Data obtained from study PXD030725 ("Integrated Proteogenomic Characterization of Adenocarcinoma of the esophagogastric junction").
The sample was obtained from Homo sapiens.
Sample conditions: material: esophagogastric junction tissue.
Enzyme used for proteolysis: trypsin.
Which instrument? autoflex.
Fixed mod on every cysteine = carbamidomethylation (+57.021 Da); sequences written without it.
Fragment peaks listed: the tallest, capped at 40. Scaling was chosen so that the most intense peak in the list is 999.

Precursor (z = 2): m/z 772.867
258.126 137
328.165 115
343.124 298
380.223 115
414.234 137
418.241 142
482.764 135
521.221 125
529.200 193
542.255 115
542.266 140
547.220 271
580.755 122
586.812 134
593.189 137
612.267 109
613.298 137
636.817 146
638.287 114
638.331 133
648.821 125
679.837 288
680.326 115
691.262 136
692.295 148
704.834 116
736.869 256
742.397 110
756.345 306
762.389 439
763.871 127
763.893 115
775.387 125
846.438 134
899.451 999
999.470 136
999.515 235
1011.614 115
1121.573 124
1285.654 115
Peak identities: 418.241 y4; 762.389 y7 +CLA; 899.451 y8 +H; 679.837 y12 2+; 547.220 b5; 763.871 p-H2O 2+
Ranked matches:
#1 GESCLVHCLAGVSR, 0.90
PTMs: only the fixed ones; Molecular formula: C62H105N21O21S2; Calculated mass: 1543.7235 Da; Backbone bonds with an ion: 5 of 13; Species: Homo sapiens; Neutral mass: 1543.719 Da